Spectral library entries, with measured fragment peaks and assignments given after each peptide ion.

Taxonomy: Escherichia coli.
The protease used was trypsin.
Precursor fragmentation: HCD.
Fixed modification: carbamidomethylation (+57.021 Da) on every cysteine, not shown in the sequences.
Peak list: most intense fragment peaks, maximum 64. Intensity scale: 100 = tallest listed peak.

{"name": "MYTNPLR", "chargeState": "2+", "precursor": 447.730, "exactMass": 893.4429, "mz_values": [152.057,155.081,157.134,158.093,159.077,159.092,170.063,175.090,175.119,185.129,185.165,187.072,187.122,187.144,196.170,201.124,215.138,216.099,222.095,226.838,226.869,262.140,265.118,267.079,267.116,268.165,274.120,282.145,295.111,302.112,303.176,317.132,345.224,367.237,368.229,373.207,377.169,385.256,395.228,409.219,415.210,432.216,482.273,494.299,499.299,556.321,563.245,564.250,579.325,580.296,582.339,583.330,600.219,600.347,600.472,610.332,678.269,679.276,691.336,708.362,745.398,763.410,792.363,823.389], "intensity_values": [30,13,5,3,6,3,5,8,24,3,3,6,3,59,3,3,6,3,21,13,3,13,3,3,65,7,4,4,10,4,8,5,3,4,11,3,8,21,4,10,2,10,4,4,20,3,7,12,13,7,3,4,3,100,3,4,10,34,20,8,10,48,9,4], "label": ["","","","y1-NH3","","","","","y1","","","","","","","","","internal-TN","","","","","internal-YT","","a2","","","","b2","","","","","","y3-NH3","y6-H2O++","","y3","","","","","y4-NH3","","y4","","","","","","y5-H2O","","","y5","","","","","","","y6-H2O","y6","",""]}
Assignment confidence: near certain

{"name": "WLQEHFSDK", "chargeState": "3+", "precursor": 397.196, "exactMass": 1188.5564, "mz_values": [157.134,159.092,159.110,170.060,173.129,175.119,179.049,187.087,187.107,200.144,201.124,217.137,226.119,226.822,226.848,242.151,249.099,255.149,262.140,267.110,272.175,275.976,283.145,285.135,308.016,317.154,325.159,332.849,339.155,349.173,364.495,378.143,390.195,391.515,391.853,395.172,409.207,414.177,419.180,436.698,437.192,445.702,484.729,494.220,496.243,502.246,521.738,531.760,531.963,576.253,598.230,607.307,633.304,634.294,649.319,694.339,708.271,726.294,727.269,744.324,762.347,857.388,873.379,890.408], "intensity_values": [8,55,4,100,4,12,4,5,4,4,4,5,3,5,80,8,3,15,5,6,8,5,4,5,4,5,5,5,3,14,5,5,3,12,14,4,3,5,4,11,29,4,10,13,22,17,4,4,3,3,3,7,13,4,3,27,3,4,5,8,19,4,6,6], "label": ["","imm(W)","","","","","","","","","","","","","","","","","y2","","a2","","","","","y5++","","","b5-NH3++","y3","","","","p-NH3+++","p-NH3+++ 13C","internal-QEH","","internal-EHF","","y7-H2O++","y7-NH3++","y7++","","","y4","y8++","","","","","","","y5","","","b5","","","","y6-H2O","y6","","y7-NH3","y7"]}
Assignment confidence: very likely